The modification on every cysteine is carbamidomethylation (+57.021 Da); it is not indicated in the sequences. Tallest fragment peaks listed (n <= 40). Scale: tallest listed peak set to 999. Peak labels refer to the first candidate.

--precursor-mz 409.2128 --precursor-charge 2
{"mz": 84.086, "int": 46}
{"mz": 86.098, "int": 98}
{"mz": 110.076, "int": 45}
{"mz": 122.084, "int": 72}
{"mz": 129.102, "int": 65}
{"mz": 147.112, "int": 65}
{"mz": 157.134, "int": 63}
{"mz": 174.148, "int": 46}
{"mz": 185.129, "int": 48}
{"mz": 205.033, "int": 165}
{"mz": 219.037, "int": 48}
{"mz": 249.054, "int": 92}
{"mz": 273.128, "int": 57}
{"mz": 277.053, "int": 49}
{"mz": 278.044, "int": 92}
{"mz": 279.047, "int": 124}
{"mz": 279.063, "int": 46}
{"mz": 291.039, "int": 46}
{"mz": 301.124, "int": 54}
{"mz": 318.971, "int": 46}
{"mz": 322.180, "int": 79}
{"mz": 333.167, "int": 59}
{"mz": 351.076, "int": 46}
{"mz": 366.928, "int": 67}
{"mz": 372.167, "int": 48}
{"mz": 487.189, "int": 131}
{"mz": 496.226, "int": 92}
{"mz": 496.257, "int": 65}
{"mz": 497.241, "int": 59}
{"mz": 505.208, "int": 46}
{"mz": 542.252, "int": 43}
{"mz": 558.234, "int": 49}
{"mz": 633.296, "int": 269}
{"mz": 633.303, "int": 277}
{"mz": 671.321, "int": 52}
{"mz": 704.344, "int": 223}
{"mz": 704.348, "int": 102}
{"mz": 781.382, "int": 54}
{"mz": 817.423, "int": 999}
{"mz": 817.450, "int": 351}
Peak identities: 147.112 y1 +K, 333.167 y3 +GE, 496.226 y4 +Y, 633.296 y5 +H, 704.344 y6 +A, 185.129 b2 +LA, 322.180 b3 +H, 542.252 b5 +YG, 671.321 b6 +E, 129.102 y1-H2O, 157.134 a2, 817.423 precursor, 372.167 internal AHY, 487.189 internal HYGE, 86.098 L/I immonium
Plausible peptides:
* LAHYGEK (99%)
PTMs: none | Chemical formula: C37H56N10O11 | Monoisotopic mass: 816.4130 Da | Precursor mass error: -2.4 ppm | Matched intensity: 52% | Cleavages seen: 6 of 6 | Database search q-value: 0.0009 | Observed mass: 816.411 Da

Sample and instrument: Sample conditions: organism: Helicobacter pylori. The peptides result from digestion with trypsin.